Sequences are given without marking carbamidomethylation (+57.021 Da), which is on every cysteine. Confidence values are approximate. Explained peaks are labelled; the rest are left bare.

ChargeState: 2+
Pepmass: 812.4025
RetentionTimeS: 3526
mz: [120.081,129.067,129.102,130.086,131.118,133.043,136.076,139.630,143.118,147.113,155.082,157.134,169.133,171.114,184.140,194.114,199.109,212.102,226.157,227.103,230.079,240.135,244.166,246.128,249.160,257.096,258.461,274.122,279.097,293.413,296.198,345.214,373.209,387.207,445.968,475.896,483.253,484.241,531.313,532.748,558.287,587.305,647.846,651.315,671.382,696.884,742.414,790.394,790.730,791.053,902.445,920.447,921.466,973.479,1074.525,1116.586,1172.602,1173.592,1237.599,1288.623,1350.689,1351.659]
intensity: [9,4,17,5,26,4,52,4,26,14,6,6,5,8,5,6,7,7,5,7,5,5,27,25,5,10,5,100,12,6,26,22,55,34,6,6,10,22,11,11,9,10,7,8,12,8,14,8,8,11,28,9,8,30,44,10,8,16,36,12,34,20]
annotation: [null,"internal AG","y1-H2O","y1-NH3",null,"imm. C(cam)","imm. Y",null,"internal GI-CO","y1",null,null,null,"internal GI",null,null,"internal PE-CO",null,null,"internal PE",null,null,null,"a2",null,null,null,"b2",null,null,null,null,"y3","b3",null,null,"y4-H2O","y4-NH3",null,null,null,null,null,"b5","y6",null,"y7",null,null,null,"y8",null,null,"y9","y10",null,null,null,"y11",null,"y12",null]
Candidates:
1. LCLYTACAGIQPEK (99%)
Modified residues: only the fixed ones
Theoretical neutral mass: 1622.7796 Da
Mass error: +6.6 ppm
Share of listed intensity explained: 61%

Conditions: The sample is from Mus musculus. The sample was digested using trypsin. Instrument: Q Exactive (fragmentation by HCD).